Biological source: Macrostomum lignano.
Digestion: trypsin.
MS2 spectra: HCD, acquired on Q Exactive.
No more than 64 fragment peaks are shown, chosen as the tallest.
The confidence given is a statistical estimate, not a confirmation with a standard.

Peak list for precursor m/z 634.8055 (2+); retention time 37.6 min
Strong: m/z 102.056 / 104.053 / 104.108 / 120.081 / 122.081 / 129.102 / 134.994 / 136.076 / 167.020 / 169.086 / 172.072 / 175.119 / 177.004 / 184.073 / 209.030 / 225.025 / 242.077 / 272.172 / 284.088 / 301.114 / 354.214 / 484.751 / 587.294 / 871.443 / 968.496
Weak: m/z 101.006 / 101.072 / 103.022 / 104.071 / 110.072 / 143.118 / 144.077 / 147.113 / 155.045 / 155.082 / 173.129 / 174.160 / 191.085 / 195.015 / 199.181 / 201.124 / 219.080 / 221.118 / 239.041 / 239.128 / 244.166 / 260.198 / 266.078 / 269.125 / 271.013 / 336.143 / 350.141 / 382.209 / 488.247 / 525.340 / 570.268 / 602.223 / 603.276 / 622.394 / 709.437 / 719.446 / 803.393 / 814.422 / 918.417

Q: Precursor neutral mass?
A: Subtract 1.00728 from the m/z and multiply the result by 2: 1267.596 Da.

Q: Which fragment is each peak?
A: y1 (175.119), y4 (587.294), y7 (814.422), y8 (871.443), y9 (968.496), y9 2+ (484.751), b2 (172.072), b3 (301.114), y4-NH3 (570.268), b2-NH3 (155.045), b3-NH3 (284.088), a2 (144.077), int PGGG (269.125), int PGGGI (382.209), Imm-E (102.056)

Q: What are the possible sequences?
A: NGEPGGGIPWER
Chance of being right: 99%